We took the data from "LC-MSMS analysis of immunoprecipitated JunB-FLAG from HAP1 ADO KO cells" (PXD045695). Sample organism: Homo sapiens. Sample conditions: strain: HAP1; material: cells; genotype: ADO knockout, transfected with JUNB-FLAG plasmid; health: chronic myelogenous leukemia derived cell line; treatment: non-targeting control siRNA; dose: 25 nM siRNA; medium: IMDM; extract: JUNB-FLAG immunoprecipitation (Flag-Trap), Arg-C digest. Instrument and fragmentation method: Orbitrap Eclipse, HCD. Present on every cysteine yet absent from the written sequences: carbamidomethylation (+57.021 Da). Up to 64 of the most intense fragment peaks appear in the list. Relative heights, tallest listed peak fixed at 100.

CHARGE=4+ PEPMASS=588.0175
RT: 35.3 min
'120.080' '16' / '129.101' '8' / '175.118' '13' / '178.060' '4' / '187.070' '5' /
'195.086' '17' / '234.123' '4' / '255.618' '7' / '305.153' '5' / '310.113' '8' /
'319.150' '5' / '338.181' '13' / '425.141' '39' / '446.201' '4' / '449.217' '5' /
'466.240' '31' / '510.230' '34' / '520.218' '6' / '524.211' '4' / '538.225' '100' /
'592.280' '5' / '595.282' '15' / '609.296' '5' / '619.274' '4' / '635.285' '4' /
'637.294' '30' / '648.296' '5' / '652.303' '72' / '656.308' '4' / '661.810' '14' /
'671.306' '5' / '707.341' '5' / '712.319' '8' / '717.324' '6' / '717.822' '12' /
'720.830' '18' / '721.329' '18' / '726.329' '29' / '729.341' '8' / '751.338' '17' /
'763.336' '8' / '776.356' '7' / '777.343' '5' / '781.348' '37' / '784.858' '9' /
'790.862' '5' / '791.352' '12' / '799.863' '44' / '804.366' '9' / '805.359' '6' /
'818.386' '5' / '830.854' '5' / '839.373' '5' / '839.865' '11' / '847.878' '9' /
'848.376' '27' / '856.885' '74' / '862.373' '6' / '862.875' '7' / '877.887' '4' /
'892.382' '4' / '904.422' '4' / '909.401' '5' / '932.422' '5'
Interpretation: GHDDIVNFERQEQEGEQYR
Assignment confidence: 99%
PTMs: none | Molecular formula: C98H145N31O37 | Mass error: -0.4 ppm | Matched intensity: 86% | Bond coverage: 17 of 18 | Protein: Pleckstrin homology domain-containing family A member 7 (PLEKHA7, Q6IQ23) | Residues: 328-346 | Order not fixed by the main ion series: G1-H2
Assigned peaks:
ion	m/z
y1	175.118
y2	338.181
y3	466.240
y4	595.282
y5	652.303
y6	781.348
y7	909.401
y10^2	661.810
y11^2	726.329
y12^2	799.863
y13^2	856.885
b2	195.086
b3	310.113
b4	425.141
b5	538.225
b6	637.294
b6^2	319.150
b7	751.338
b10^2	592.280
b11^2	656.308
b12^2	720.830
b13^2	784.858
b15^2	877.887
y3-17	449.217
y5-17	635.285
y6-18	763.336
y7-17	892.382
y7-18^2	446.201
y11-18^2	717.324
y11-17^2	717.822
y12-18^2	790.862
y12-17^2	791.352
y13-18^2	847.878
y13-17^2	848.376
b5-18	520.218
b6-18	619.274
b12-17^2	712.319
a5	510.230
a6	609.296
int EG	187.070
immonium F	120.080
b12^2 13C	721.329